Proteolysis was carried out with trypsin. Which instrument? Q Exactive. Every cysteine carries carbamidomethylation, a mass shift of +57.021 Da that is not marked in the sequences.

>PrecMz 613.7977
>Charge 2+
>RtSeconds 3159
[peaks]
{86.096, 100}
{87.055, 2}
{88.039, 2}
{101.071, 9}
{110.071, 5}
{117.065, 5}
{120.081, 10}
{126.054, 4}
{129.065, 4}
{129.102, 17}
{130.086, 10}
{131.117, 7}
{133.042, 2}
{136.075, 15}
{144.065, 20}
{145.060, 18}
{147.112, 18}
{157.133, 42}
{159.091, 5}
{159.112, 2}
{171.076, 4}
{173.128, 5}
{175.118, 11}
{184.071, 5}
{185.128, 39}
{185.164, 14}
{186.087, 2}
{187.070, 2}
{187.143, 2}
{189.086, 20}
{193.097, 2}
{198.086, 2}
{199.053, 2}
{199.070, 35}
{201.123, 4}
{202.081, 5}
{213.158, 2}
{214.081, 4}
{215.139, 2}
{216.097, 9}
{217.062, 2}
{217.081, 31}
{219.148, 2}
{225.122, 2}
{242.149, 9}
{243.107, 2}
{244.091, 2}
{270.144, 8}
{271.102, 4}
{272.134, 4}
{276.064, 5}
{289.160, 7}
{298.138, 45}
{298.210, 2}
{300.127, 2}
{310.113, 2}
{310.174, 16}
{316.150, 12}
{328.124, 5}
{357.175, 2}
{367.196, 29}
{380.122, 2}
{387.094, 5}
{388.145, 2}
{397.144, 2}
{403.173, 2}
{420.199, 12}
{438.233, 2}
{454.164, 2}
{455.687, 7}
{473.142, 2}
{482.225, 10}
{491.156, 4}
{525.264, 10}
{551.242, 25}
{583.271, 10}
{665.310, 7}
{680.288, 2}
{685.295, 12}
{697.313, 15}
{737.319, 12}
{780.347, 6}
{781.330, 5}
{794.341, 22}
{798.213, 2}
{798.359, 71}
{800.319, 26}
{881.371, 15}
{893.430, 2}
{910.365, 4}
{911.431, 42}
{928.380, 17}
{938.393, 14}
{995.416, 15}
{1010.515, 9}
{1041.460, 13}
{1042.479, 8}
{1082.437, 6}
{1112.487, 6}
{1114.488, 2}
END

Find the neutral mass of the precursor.
Subtract 1.00728 from the m/z and multiply the result by 2: 1225.581 Da.

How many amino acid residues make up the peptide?
A total of 11 residues.

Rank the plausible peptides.
DTVITNTDGYK
ID confidence: confident

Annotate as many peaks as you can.
y1 at 147.112, y2 at 310.174, y3 at 367.196, y4 at 482.225, y5 at 583.271, y6 at 697.313, y7 at 798.359, y9 at 1010.515, b2 at 217.081, b3 at 316.150, y1-H2O at 129.102, y1-NH3 at 130.086, y6-NH3 at 680.288, y7-H2O at 780.347, y7-NH3 at 781.330, y8-H2O at 893.430, b2-H2O at 199.070, b3-H2O at 298.138, a1 at 88.039, a2 at 189.086, internal-TV-CO at 173.128, internal-VI-CO at 185.164, internal-IT-CO at 187.143, internal-TN-H2O at 198.086, internal-TV at 201.123, internal-VI at 213.158, internal-IT at 215.139, internal-TN at 216.097, internal-NTDG at 388.145, imm. L/I at 86.096, imm. N at 87.055, imm. Y at 136.075

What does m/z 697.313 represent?
m/z 697.313: y6, the last 6 residues (NTDGYK), charge 1+.

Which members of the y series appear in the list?
y1, y2, y3, y4, y5, y6, y7 and y9.